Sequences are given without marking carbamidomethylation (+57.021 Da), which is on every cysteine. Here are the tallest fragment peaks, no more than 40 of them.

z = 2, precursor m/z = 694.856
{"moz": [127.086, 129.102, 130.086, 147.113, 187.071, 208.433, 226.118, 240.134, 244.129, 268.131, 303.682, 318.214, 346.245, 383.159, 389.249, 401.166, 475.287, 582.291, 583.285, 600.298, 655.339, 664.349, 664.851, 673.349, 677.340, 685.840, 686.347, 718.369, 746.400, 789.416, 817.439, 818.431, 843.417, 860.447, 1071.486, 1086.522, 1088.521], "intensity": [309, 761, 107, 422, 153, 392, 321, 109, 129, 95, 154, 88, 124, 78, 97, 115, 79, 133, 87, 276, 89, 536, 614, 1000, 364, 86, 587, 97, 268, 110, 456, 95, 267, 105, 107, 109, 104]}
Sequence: EGVDKAAAEEAK[Carbamyl]K
Estimated confidence: moderate, 75%
Not ruled out: -
Neutral mass: 1387.697 Da
Marked peaks:
  129.102 y1-H2O
  130.086 y1-NH3
  147.113 y1
  187.071 b2
  268.131 b3-H2O
  318.214 y2
  383.159 b4-H2O
  389.249 y3
  401.166 b4
  582.291 b6-H2O
  600.298 b6
  685.840 precursor-H2O++
  686.347 precursor-NH3++
  718.369 y6
  789.416 y7
  843.417 y8-NH3
  860.447 y8
  1071.486 b11

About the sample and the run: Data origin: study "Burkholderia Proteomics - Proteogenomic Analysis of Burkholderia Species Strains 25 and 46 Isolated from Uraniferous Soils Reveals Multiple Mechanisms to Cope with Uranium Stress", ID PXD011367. The biological material was derived from Burkholderia sp. H5.7(2011). Conditions of this sample: strain: SRS-46; genome: SAMN08567954; material: cells; treatment: untreated (no uranium); dose: 0 µM uranium; time: 1 day; medium: 4 M medium with 0.04% yeast extract. Enzymatic digestion was performed using trypsin. Analysis was carried out on Q Exactive.